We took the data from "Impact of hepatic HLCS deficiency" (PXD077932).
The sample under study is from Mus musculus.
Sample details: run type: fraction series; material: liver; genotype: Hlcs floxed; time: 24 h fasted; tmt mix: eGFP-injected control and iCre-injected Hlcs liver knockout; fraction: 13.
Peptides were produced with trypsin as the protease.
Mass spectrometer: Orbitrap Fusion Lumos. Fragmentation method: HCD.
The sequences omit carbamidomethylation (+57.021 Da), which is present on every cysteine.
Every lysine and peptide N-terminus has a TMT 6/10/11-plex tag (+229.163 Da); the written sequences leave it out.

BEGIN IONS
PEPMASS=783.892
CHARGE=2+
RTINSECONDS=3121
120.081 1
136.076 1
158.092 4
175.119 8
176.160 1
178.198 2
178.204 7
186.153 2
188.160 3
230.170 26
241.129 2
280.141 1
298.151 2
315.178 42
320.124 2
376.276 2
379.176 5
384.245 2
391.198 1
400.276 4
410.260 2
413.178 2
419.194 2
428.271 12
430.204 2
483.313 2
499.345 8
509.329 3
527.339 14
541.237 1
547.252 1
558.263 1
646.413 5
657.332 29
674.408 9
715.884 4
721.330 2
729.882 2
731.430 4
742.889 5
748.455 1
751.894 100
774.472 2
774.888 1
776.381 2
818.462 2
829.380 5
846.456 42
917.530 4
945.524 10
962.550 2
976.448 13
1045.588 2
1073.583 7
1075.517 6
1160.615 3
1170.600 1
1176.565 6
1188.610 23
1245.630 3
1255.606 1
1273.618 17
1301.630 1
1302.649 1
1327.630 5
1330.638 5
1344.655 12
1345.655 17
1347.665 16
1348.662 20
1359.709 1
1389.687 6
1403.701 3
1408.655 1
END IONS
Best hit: PTVFGDVQDGM(ox)R
Match probability: 99%
Modified residues: oxidation on M11; Molecular formula: C64[13C]4H108N17[15N]O22S; Calculated mass: 1565.7711 Da; Explained intensity: 72%; Bonds covered: 10 of 11; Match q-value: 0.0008; Protein: Aldehyde dehydrogenase X, mitochondrial (Aldh1b1, Q9CZS1); Measured neutral mass: 1565.769 Da; Stretches of unproven order: P1-T2
Ions assigned: parent-CH4SO²⁺ (751.894) | b6 (846.456) | y3-CH4SO (315.178) | y6-CH4SO (657.332) | tag ion (230.170) | b9 (1188.610) | b3 (527.339) | y9-CH4SO (976.448) | b2 (428.271) | b7 (945.524) | b4 (674.408) | a3 (499.345) | y1 (175.119) | b8 (1073.583) | y11-CH4SO (1176.565) | y10-CH4SO (1075.517) | a4 (646.413) | y8-CH4SO (829.380) | y3 (379.176) | b5 (731.430) | a2 (400.276) | y1-NH3 (158.092) | a7 (917.530) | b10 (1245.630) | a9 (1160.615) | b3-H2O (509.329) | y6 (721.330) | b2-H2O (410.260) | a6 (818.462) | a8 (1045.588) | y4-CH4SO (430.204) | internal FGD (320.124) | internal VFGD (419.194) | y5-CH4SO (558.263) | parent-H2O²⁺ (774.888) | b9-H2O (1170.600) | imm F (120.081)